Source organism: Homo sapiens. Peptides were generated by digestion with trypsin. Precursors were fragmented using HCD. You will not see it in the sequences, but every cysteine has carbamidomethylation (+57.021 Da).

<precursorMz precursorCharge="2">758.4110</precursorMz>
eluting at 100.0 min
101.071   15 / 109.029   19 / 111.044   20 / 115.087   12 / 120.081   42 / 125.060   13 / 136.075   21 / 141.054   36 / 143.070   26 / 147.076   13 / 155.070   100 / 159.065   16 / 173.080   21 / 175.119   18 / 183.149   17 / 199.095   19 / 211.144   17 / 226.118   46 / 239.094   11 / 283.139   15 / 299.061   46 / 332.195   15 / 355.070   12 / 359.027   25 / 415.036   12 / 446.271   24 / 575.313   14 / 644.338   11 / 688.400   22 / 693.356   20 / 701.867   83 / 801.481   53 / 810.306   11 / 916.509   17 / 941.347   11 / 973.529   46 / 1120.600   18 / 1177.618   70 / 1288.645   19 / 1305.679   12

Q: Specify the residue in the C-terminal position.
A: Arginine, symbol R.

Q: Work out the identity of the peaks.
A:
175.119 y1
446.271 y4
575.313 y5
688.400 y6
801.481 y7
916.509 y8
973.529 y9
1120.600 y10
1177.618 y11
1305.679 y12
701.867 y13²⁺
211.144 b2
1288.645 y12-NH3
644.338 y12-H2O²⁺
693.356 y13-NH3²⁺
183.149 a2
226.118 PQ internal
283.139 PQG internal
101.071 immonium Q
120.081 immonium F

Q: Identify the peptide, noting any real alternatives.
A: IPQGFGN[Deamidated]LLEGLTR (99%)

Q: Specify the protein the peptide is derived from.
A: Sperm surface protein Sp17 (SPA17, Q15506), residues 12 to 25.

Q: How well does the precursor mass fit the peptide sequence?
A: Calculation gives m/z 758.4119, hence an error of -1.2 ppm.

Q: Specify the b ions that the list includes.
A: b2.

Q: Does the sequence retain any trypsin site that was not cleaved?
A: Zero.